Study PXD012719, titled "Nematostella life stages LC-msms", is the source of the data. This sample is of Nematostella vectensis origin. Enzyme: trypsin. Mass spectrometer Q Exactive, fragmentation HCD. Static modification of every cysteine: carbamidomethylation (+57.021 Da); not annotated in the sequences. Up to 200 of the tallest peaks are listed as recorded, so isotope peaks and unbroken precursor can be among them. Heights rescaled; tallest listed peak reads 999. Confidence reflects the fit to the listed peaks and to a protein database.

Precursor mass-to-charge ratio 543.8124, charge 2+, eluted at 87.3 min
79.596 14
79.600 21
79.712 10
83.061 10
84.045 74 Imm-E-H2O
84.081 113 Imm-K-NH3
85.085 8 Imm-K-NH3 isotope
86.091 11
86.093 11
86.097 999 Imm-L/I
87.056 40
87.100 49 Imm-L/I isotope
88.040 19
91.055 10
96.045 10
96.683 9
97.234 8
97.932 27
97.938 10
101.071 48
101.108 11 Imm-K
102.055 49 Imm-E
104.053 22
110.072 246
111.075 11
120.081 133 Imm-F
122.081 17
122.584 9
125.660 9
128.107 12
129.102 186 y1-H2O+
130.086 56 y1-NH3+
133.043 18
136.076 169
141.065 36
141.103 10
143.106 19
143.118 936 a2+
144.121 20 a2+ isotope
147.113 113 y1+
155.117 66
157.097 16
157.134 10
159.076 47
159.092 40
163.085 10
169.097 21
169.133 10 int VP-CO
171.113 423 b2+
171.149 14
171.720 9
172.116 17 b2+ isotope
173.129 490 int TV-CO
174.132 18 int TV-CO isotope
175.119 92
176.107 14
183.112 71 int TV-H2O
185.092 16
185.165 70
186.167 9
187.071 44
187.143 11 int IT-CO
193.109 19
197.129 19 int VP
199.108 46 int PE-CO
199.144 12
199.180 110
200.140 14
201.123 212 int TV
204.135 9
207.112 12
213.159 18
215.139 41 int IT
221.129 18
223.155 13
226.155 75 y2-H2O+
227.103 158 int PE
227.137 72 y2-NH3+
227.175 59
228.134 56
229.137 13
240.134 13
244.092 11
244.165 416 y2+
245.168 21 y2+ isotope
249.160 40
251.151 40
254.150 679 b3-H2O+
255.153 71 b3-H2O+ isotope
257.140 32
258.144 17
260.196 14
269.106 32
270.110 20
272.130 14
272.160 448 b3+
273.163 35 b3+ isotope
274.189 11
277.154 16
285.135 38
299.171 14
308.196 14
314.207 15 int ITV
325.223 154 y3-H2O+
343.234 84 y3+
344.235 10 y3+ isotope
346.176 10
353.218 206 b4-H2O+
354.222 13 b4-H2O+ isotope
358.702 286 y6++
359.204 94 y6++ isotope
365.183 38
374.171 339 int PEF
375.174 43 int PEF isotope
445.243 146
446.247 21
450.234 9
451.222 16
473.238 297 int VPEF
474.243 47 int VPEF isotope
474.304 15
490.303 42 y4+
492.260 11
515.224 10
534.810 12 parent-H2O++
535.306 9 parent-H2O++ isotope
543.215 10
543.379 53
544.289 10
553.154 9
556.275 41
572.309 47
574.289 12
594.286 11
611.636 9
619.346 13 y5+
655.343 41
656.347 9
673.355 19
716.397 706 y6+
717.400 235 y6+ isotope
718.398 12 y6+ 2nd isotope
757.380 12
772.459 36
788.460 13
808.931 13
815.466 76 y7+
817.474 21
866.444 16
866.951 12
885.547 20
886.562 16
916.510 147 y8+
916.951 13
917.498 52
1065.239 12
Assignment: GITVPEFVPK (confidence 99%)
Precursor error: -1.7 ppm; Explained intensity: 76%; Source protein: E1 ubiquitin-activating enzyme (NEMVEDRAFT_v1g129964, A7SSG6); Residues the ladder does not order: G1-I2